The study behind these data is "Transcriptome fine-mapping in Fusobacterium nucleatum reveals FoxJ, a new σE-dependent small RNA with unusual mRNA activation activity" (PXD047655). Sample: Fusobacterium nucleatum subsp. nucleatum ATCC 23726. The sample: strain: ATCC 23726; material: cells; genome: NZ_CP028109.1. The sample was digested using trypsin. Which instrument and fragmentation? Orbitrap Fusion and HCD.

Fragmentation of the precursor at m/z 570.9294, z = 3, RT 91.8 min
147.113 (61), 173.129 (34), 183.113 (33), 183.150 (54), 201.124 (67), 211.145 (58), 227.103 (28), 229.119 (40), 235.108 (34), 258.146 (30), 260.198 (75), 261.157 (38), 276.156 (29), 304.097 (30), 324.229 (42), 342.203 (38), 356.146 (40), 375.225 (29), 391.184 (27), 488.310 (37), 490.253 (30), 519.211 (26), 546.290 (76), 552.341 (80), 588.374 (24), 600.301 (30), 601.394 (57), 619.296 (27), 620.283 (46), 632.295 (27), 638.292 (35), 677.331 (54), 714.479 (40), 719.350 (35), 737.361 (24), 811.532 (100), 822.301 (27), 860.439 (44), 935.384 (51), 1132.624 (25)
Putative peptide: IPEEYMGDVMGDLNK
Probability: 99%
Also possible: none in contention
Formula: C73H115N17O26S2 | Calculated monoisotopic mass: 1709.7641 Da | Precursor mass error: +1.3 ppm | Order not fixed by the main ion series: I1-P2, E3-Y5, M6-D8, G11-L13
Fragment assignments:
m/z 147.113: y1
m/z 183.150: a2
m/z 211.145: b2
m/z 261.157: y2
m/z 304.097: internal MGD
m/z 356.146: internal PEE
m/z 519.211: internal PEEY
m/z 546.290: y5
m/z 632.295: b5
m/z 677.331: y6
m/z 935.384: b8
Looks chimeric with: TKEPGSLGEPLLLDIK (3+, m/z 570.66): y2 260.198, y3 375.225, y4 488.310, b6 600.301, y5 601.394, y6 714.479, y7 811.532